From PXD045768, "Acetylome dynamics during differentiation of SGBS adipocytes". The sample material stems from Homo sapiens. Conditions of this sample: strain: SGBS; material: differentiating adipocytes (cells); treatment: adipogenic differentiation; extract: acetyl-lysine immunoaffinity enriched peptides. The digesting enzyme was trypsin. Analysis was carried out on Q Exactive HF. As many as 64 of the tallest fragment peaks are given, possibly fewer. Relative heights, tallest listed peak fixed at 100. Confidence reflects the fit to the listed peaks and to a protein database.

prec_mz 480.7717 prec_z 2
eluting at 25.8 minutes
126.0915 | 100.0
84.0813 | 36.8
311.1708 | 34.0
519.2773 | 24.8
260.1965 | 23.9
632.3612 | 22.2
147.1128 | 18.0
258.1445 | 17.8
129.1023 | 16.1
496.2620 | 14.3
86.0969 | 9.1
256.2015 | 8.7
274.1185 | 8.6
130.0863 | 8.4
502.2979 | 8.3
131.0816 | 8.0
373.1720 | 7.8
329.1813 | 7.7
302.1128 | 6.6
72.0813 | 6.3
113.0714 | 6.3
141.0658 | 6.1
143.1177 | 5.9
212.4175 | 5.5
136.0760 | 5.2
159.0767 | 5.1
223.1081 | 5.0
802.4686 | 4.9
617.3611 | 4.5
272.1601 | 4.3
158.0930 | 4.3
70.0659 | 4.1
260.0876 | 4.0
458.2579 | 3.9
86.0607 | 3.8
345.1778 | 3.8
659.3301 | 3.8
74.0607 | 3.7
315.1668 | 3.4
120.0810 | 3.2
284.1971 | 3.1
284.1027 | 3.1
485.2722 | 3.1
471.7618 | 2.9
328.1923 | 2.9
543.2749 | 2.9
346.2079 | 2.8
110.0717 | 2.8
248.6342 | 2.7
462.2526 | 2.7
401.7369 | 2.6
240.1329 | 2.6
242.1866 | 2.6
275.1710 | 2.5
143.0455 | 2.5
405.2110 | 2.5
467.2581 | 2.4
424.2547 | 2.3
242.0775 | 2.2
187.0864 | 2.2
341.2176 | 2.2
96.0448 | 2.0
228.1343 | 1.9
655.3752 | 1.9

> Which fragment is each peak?
147.1128 = y1 +K, 260.1965 = y2 +I, 462.2526 = y4 +SD, 519.2773 = y5 +G, 632.3612 = y6 +L, 802.4686 = y7 +K[Acetyl], 401.7369 = y7²⁺, 159.0767 = b2 +GT, 329.1813 = b3 +K[Acetyl], 129.1023 = y1-H2O, 130.0863 = y1-NH3, 242.1866 = y2-H2O, 141.0658 = b2-H2O, 311.1708 = b3-H2O, 424.2547 = b4-H2O, 131.0816 = a2, 471.7618 = precursor-H2O²⁺, 240.1329 = LGS-H2O internal, 242.0775 = GSD-H2O internal, 258.1445 = LGS internal, 260.0876 = GSD internal, 341.2176 = K[Acetyl]LG internal, 373.1720 = LGSD internal, 74.0607 = Imm-T, 84.0813 = Imm-K-NH3, 86.0969 = Imm-L/I, 126.0915 = Imm-K(ac)-NH3, 143.1177 = Imm-K(ac)

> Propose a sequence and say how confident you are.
{"GTK[Acetyl]LGSDIK": "confident"}

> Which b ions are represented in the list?
b2 and b3.

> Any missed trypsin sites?
None.

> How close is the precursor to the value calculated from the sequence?
Calc. m/z 480.7717, error +0.1 ppm.

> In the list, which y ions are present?
y1, y2, y4, y5, y6 and y7.